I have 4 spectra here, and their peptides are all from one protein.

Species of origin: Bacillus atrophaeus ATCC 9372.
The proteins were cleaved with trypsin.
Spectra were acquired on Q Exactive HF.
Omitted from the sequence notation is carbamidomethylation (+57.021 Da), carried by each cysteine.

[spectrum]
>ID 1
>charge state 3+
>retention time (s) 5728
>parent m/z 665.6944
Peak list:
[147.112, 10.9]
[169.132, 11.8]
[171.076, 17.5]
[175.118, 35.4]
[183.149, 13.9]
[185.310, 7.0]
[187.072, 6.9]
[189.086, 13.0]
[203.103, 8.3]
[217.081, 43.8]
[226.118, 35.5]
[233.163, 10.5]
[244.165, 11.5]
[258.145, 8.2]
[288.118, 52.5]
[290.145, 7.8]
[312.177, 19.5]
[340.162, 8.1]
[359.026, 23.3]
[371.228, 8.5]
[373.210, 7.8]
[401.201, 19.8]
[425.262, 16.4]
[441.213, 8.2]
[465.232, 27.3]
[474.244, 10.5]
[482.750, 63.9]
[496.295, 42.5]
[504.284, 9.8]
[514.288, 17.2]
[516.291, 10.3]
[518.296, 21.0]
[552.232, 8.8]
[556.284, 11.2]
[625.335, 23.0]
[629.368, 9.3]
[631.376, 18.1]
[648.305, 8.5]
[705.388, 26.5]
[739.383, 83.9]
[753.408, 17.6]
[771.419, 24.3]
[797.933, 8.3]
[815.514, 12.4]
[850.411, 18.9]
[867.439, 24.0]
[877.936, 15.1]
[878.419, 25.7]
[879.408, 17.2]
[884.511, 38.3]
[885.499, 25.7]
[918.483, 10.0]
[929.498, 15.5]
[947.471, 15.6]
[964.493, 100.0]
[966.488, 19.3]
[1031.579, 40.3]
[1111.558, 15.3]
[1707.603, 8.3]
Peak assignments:
| m/z | ion |
|---|---|
| 175.118 | y1 |
| 312.177 | y2 |
| 425.262 | y3 |
| 496.295 | y4 |
| 625.335 | y5 |
| 739.383 | y6 |
| 867.439 | y7 |
| 964.493 | y8 |
| 482.750 | y8 2+ |
| 1111.558 | y9 |
| 556.284 | y9 2+ |
| 797.933 | y13 2+ |
| 217.081 | b2 |
| 288.118 | b3 |
| 401.201 | b4 |
| 514.288 | b5 |
| 771.419 | b7 |
| 884.511 | b8 |
| 1031.579 | b9 |
| 516.291 | b9 2+ |
| 850.411 | y7-NH3 |
| 947.471 | y8-NH3 |
| 753.408 | b7-H2O |
| 189.086 | a2 |
| 187.072 | int. DA |
| 226.118 | int. PQ |
| 258.145 | int. KE |
| 340.162 | int. PQN |
| 371.228 | int. LKE |
| 518.296 | int. KELF |
Proposed peptides:
- TDALLKELFPQNEALHR: 0.99

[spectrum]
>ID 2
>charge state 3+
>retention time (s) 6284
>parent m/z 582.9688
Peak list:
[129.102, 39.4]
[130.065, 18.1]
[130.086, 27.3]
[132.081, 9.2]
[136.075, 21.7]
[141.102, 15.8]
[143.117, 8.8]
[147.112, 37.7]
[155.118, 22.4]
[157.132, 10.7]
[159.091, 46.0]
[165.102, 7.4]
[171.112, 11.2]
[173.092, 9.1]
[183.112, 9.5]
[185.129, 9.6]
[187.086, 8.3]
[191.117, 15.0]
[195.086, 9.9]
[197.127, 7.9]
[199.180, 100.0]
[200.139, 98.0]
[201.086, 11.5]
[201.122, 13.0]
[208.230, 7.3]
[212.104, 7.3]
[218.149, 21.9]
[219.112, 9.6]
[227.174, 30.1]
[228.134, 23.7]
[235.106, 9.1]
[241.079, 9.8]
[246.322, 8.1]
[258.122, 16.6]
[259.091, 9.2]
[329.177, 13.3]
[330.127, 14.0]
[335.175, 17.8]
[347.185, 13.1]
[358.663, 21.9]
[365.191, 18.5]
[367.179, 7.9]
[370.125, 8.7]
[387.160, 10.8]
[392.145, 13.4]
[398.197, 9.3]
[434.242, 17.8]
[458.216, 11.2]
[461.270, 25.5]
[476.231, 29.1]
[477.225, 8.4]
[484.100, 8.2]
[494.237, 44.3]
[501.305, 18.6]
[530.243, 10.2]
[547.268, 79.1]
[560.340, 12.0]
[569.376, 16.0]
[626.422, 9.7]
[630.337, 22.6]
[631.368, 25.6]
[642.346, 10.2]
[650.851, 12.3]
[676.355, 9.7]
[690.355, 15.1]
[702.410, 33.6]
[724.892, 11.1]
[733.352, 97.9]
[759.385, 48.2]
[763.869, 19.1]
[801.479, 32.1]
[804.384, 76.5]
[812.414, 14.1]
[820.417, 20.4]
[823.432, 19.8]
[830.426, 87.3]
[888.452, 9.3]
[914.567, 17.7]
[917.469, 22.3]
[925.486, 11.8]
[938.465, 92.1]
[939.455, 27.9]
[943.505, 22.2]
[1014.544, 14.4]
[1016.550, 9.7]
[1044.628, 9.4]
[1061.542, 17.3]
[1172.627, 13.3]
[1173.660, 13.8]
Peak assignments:
| m/z | ion |
|---|---|
| 147.112 | y1 |
| 218.149 | y2 |
| 476.231 | y4 |
| 547.268 | y5 |
| 733.352 | y6 |
| 367.179 | y6 2+ |
| 804.384 | y7 |
| 917.469 | y8 |
| 501.305 | b5 |
| 630.337 | b6 |
| 759.385 | b7 |
| 830.426 | b8 |
| 943.505 | b9 |
| 1014.544 | b10 |
| 129.102 | y1-H2O |
| 130.086 | y1-NH3 |
| 200.139 | y2-H2O |
| 201.122 | y2-NH3 |
| 329.177 | y3-H2O |
| 458.216 | y4-H2O |
| 530.243 | y5-NH3 |
| 358.663 | y6-NH3 2+ |
| 812.414 | b8-H2O |
| 925.486 | b9-H2O |
| 330.127 | int. EEA |
| 159.091 | W immonium |
Proposed peptides:
- KTASIEEALAWAEEAK: 0.99
Probable second peptide in the scan: LIAFQEEIVAAVGKEK (3+, m/z 582.33): b2 227.174, y4 461.270, y5 560.340, y7 702.410, y8 801.479, y9 914.567

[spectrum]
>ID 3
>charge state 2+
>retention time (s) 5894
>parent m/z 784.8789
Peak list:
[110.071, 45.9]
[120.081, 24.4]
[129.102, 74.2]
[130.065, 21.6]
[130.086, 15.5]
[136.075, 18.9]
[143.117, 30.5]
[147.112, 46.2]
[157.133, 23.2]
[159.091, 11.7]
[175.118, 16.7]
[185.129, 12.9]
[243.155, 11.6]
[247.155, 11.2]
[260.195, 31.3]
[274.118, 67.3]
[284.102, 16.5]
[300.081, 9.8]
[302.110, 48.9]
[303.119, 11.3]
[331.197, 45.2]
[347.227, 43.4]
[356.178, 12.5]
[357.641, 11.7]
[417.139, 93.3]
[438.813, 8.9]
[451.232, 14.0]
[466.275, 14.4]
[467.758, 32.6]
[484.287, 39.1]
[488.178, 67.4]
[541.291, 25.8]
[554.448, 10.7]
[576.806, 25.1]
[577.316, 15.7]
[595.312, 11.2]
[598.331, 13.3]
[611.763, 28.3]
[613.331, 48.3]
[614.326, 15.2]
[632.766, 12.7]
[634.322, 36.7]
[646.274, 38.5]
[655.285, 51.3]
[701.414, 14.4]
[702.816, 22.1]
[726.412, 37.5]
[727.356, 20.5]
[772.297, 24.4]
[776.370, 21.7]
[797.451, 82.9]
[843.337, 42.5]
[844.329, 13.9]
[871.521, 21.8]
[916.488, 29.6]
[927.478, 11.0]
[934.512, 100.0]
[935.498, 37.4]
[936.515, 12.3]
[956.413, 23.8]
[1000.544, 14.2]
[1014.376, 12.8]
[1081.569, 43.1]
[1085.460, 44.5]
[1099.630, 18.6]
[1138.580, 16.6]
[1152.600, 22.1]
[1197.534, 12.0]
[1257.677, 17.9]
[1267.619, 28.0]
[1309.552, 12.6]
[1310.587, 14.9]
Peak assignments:
| m/z | ion |
|---|---|
| 147.112 | y1 |
| 260.195 | y2 |
| 347.227 | y3 |
| 484.287 | y4 |
| 613.331 | y5 |
| 726.412 | y6 |
| 797.451 | y7 |
| 934.512 | y8 |
| 467.758 | y8 2+ |
| 1081.569 | y9 |
| 541.291 | y9 2+ |
| 1152.600 | y10 |
| 576.806 | y10 2+ |
| 1267.619 | y11 |
| 634.322 | y11 2+ |
| 727.356 | y12 2+ |
| 302.110 | b2 |
| 417.139 | b3 |
| 488.178 | b4 |
| 772.297 | b6 |
| 843.337 | b7 |
| 956.413 | b8 |
| 1085.460 | b9 |
| 611.763 | b10 2+ |
| 1309.552 | b11 |
| 655.285 | b11 2+ |
| 129.102 | y1-H2O |
| 130.086 | y1-NH3 |
| 466.275 | y4-H2O |
| 595.312 | y5-H2O |
| 916.488 | y8-H2O |
| 284.102 | b2-H2O |
| 646.274 | b11-H2O 2+ |
| 702.816 | b12-H2O 2+ |
| 274.118 | a2 |
| 776.370 | p-NH3 2+ |
| 157.133 | int. AI-CO |
| 185.129 | int. AI |
| 110.071 | H immonium |
| 120.081 | F immonium |
| 159.091 | W immonium |
Proposed peptides:
- DWDAFHAIEHSLK: 0.99

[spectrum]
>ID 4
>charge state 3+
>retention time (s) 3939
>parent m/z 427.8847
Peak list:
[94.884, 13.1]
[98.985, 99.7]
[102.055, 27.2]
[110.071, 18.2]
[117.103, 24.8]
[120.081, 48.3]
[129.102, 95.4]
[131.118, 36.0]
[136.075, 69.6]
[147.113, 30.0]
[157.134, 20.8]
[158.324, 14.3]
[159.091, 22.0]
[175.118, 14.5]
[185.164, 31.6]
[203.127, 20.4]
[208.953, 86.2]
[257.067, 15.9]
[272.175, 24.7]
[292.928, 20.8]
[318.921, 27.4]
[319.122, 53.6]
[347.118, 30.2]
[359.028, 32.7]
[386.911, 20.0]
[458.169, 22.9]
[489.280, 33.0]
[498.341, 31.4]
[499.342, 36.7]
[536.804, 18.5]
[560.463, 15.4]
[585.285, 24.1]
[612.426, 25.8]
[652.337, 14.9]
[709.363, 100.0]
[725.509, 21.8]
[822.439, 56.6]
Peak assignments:
| m/z | ion |
|---|---|
| 147.113 | y1 |
| 489.280 | y4 |
| 652.337 | y5 |
| 709.363 | y6 |
| 822.439 | y7 |
| 129.102 | y1-H2O |
| 102.055 | E immonium |
| 136.075 | Y immonium |
| 159.091 | W immonium |
Proposed peptides:
- ICWLGYGERK: 0.99

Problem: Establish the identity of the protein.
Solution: Urocanate hydratase (hutU, A0ABM5M2R1).

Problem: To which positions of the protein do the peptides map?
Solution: DWDAFHAIEHSLK (57-69), KTASIEEALAWAEEAK (211-226), TDALLKELFPQNEALHR (372-388), ICWLGYGERK (406-415).

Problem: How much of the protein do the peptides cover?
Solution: They cover 56 of 552 residues (10%).